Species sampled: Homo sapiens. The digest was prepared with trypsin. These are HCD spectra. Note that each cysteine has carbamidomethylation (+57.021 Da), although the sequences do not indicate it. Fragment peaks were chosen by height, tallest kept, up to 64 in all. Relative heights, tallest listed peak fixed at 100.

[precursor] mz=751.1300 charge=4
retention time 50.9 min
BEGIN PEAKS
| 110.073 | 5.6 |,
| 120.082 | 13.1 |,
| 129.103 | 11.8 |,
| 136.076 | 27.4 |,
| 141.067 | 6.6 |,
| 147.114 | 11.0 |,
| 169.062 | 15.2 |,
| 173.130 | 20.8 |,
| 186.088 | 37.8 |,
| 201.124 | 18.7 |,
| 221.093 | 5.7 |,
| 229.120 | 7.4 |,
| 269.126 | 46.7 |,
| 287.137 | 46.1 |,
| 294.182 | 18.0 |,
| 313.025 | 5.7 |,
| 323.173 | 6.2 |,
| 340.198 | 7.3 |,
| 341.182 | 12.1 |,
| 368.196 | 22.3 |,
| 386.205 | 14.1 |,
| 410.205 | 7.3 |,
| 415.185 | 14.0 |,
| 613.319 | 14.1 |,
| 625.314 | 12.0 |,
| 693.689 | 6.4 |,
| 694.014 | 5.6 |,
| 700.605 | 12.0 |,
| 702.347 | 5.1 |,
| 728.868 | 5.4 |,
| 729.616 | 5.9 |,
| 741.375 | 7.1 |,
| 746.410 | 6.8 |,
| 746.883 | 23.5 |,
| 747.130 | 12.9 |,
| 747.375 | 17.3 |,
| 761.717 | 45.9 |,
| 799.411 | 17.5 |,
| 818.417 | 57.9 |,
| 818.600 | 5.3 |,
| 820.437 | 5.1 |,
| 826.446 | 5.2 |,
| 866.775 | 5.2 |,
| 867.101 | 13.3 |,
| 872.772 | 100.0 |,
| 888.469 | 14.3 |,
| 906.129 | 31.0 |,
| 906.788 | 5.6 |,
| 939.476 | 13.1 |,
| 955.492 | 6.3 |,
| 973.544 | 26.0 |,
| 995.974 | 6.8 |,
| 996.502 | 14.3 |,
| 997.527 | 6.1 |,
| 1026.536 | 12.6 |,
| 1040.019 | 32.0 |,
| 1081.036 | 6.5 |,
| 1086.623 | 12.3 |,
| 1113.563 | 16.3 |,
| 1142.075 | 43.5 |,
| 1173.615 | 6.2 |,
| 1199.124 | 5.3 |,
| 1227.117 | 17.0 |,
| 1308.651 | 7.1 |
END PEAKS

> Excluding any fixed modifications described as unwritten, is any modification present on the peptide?
No.

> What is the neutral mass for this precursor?
Taking the proton mass 1.00728 off the m/z and then multiplying by 4 gives 3000.491 Da.

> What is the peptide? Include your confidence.
ANTVYGLGFSSEHHLSKFAEKFQEFK
Chance of being right: 0.99

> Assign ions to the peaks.
110.073: immonium H, 120.082: immonium F, 129.103: y1-H2O, 136.076: immonium Y, 147.114: y1, 169.062: b2-NH3, 173.130: internal-TV-CO, 186.088: b2, 201.124: internal-TV, 221.093: internal-YG, 269.126: b3-H2O, 287.137: b3, 294.182: y2, 368.196: b4-H2O, 386.205: b4, 693.689: y17^3, 702.347: b7-NH3, 746.883: precursor-NH3^4, 747.130: precursor-NH3^4 13C, 747.375: precursor-NH3^4 13C2, 761.717: y19^3, 799.411: y20^3, 818.417: y21^3, 826.446: y6, 872.772: y22^3, 888.469: y14^2, 939.476: y24^3, 955.492: y7, 996.502: y16^2, 1026.536: y8, 1040.019: y17^2, 1113.563: y18^2, 1142.075: y19^2, 1227.117: y21^2, 1308.651: y22^2

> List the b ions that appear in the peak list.
b2, b3 and b4.

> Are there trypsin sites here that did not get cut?
Cleavage did not occur after K17 and K21; the total is 2.

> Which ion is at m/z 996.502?
The peak at m/z 996.502 is y16^2: the last 16 residues (SEHHLSKFAEKFQEFK), charge 2+.